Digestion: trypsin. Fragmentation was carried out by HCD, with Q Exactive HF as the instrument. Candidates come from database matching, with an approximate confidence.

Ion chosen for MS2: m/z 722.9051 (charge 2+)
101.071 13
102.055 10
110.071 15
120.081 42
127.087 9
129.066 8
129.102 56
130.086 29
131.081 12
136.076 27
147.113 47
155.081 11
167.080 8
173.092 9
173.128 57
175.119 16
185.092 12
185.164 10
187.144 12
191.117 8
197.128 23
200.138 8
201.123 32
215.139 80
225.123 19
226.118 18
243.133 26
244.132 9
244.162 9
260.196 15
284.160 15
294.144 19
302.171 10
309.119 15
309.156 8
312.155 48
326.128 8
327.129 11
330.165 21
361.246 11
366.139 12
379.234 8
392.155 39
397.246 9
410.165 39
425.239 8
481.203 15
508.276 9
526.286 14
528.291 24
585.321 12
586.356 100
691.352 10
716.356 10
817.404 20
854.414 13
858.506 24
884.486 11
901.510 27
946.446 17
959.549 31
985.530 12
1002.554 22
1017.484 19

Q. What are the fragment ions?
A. y1 +K 147.11 | y2 +I 260.20 | y3 +T 361.25 | y6 +PGA 586.36 | y7 2+ +K(carb) 379.23 | y9 +GS 901.51 | y10 +T 1002.55 | b2 +EL 243.13 | b3 +S 330.17 | y1-H2O 129.10 | y1-NH3 130.09 | y9-NH3 884.49 | y10-NH3 985.53 | b2-H2O 225.12 | b3-H2O 312.16 | b4-H2O 425.24 | b5-H2O 526.29 | a1 102.06 | a2 215.14 | a3 302.17 | PGA internal 226.12

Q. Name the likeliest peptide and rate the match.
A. ELSLTGSK(carb)PGATIK, probability 0.90